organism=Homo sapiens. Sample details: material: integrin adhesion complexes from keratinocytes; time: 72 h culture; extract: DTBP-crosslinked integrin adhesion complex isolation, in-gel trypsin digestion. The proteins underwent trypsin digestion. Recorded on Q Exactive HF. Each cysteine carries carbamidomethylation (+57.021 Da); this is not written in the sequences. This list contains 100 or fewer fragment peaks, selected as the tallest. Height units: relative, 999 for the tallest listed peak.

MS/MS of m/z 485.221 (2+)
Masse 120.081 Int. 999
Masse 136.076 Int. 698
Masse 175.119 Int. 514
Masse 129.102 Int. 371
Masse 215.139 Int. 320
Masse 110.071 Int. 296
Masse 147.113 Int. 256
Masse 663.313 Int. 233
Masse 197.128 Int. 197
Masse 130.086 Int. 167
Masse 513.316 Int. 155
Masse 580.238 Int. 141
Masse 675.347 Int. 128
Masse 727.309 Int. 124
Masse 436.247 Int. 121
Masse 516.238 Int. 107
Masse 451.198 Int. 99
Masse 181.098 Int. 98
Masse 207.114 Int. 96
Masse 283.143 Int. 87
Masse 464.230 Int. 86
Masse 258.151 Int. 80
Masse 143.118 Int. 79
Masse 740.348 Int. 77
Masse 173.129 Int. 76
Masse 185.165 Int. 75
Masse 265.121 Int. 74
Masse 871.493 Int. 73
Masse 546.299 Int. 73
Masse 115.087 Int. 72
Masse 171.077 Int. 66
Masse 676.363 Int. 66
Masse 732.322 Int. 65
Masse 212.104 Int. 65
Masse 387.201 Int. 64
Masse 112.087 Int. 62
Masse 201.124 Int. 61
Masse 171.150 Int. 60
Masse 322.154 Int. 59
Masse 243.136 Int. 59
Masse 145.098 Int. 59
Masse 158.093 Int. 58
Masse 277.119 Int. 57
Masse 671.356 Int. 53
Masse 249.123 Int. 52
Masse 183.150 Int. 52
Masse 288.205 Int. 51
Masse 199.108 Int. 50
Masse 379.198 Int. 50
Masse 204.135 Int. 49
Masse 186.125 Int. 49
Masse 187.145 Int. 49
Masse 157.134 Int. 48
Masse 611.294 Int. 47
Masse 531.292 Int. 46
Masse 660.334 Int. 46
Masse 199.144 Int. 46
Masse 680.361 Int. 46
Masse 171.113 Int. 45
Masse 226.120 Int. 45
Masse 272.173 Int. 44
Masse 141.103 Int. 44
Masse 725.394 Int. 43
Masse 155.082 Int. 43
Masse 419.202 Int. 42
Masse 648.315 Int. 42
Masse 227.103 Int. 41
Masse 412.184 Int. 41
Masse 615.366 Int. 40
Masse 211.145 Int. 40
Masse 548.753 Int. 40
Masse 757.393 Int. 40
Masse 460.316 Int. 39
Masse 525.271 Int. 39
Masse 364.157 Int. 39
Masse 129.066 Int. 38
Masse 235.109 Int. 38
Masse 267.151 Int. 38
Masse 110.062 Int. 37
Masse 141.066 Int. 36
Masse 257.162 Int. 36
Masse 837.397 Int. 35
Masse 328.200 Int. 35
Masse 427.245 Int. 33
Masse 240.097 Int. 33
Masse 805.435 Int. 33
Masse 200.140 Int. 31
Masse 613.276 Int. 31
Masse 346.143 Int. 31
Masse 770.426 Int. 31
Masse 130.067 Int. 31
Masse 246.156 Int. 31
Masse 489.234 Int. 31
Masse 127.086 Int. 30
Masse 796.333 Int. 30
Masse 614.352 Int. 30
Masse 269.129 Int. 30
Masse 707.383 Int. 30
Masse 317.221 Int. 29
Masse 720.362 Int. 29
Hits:
1) ELFEEM(ox)R: 99%
Molecular formula: C41H64N10O15S
Intensity explained: 32%
Backbone bonds with an ion: 5 of 6
Stretches of unproven order: E1-L2
Annotated peaks:
120.08 → immonium F
175.12 → y1
215.14 → a2
663.31 → y5-CH4SO
580.24 → y4
727.31 → y5
516.24 → y4-CH4SO
451.20 → y3
387.20 → y3-CH4SO
112.09 → immonium R-NH3
322.15 → y2
243.14 → b2
158.09 → y1-NH3
412.18 → y6-NH3^2
364.16 → y5^2